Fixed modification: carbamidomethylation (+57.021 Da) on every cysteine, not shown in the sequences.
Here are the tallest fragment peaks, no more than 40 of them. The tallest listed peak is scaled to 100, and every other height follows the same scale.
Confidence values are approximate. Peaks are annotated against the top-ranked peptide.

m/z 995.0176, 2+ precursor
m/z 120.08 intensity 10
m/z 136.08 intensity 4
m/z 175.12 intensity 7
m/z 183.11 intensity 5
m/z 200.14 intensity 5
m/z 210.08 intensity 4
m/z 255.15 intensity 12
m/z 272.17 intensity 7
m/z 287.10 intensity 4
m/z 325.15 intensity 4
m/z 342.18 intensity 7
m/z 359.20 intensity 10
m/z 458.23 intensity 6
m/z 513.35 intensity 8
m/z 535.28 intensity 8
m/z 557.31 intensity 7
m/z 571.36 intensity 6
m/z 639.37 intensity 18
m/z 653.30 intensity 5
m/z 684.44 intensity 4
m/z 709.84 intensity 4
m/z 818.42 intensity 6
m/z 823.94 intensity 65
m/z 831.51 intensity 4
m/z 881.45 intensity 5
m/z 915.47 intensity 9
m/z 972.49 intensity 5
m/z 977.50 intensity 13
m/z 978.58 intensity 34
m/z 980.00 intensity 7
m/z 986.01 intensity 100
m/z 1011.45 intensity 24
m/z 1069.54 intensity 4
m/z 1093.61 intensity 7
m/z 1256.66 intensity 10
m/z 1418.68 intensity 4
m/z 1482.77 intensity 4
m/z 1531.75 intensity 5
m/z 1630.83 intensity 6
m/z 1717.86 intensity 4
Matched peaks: 120.08 is Imm-F, 136.08 is Imm-Y, 175.12 is y1, 200.14 is a2, 255.15 is y2-NH3, 272.17 is y2, 325.15 is b3-H2O, 342.18 is y3-NH3, 359.20 is y3, 571.36 is y5, 653.30 is b10^2, 684.44 is y6, 709.84 is b11^2, 823.94 is y13^2, 831.51 is y7, 881.45 is y14^2, 978.58 is y8, 986.01 is p-H2O^2, 1011.45 is b8, 1093.61 is y9, 1256.66 is y10, 1418.68 is b11, 1482.77 is y12-NH3, 1531.75 is b12, 1630.83 is b13, 1717.86 is b14
Assignment: QVDFSRYDFFLLVSPR (prob. 99%)
Molecular formula: C94H137N23O25; Calculated monoisotopic mass: 1988.0156 Da; Precursor mass error: +2.5 ppm; Intensity explained: 78%; Protein's organism: Homo sapiens; Neutral mass: 1988.021 Da

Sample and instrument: Origin (species): Homo sapiens. Protein cleavage by trypsin. Fragmentation by HCD.